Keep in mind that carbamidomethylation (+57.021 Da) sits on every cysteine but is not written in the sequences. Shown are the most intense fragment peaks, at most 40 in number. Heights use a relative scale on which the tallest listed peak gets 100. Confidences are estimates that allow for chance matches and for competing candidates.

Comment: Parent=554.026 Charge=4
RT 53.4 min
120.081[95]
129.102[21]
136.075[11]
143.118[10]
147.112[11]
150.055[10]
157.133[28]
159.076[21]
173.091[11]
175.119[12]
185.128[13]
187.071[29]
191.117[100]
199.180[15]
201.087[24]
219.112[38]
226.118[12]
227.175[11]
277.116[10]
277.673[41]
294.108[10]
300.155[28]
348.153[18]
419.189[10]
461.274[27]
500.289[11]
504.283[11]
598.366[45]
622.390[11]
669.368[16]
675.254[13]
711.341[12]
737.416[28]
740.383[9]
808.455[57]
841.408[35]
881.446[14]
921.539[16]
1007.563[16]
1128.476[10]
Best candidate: AFEAISDDDKNPQLDPGRPK
Confidence in the match: very likely, 90%
Mods: none; Intensity explained: 56%; Bond coverage: 9 of 19; Protein: monogalactosyldiacylglycerol synthase (AXG93_3217s1070, A0A176VXL3); Protein positions: 155-174; Measured neutral mass: 2212.075 Da; Order taken from the database: A1-F2, S6-D7, D8-N11, P12-L14, P16-P19
Ions assigned: {"a2": 191.12, "immonium F": 120.08, "y5(2+)": 277.67, "b2": 219.11, "y15(2+)": 841.41, "AI-CO internal": 157.13, "EA internal": 201.09, "y1-H2O": 129.10, "b3": 348.15, "y6": 669.37, "y9": 1007.56, "AI internal": 185.13, "PQ internal": 226.12, "y1": 147.11, "EA-CO internal": 173.09, "y9(2+)": 504.28, "FE internal": 277.12, "b4": 419.19, "y13(2+)": 740.38}
Probable co-eluting peptide: DALADALYKK (2+, m/z 554.31): b2 187.07, b3 300.16, y5 622.39, y6 737.42, y7 808.46, y8 921.54

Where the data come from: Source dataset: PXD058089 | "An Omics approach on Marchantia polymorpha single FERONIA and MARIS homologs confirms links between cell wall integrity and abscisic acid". The sample was prepared from Marchantia polymorpha. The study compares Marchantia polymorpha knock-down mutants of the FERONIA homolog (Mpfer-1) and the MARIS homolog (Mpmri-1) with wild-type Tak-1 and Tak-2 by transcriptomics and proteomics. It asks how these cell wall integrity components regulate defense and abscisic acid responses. Sample conditions: run type: fraction series; material: thallus with rhizoids; pooled conditions: Tak-1, Tak-2, Mpfer-1, Mpmri-1; extract: strong cation exchange fractionation; fraction: SCX fraction 7. Enzymatic digestion was performed using trypsin. How were the spectra acquired? On Q Exactive Plus, using HCD.